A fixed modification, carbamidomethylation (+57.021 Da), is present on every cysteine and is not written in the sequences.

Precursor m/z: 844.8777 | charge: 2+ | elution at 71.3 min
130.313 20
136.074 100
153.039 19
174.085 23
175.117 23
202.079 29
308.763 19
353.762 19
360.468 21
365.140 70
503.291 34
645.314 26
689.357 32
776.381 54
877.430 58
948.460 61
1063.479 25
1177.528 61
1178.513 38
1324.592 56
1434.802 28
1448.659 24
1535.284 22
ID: NSYFNDATSGETNIR, 99%
Modifications: none
Formula: C70H105N21O28
Calculated monoisotopic mass: 1687.7438 Da
Matched intensity: 73%
Backbone bonds with an ion: 10 of 14
Order taken from the database: N1-S2, G10-E11, T12-I14
Fragment annotation: [(136.074, "imm. Y"), (174.085, "a2"), (175.117, "y1"), (202.079, "b2"), (365.140, "b3"), (503.291, "y4"), (689.357, "y6"), (776.381, "y7"), (877.430, "y8"), (948.460, "y9"), (1063.479, "y10"), (1177.528, "y11"), (1324.592, "y12")]

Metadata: RNA-centric pull-down of plant proteins with RNA fragment baits; proteomic LC-MS/MS on an Orbitrap Exploris 480. The sample was digested using trypsin. The instrument was Orbitrap Exploris 480, and the fragmentation method was HCD.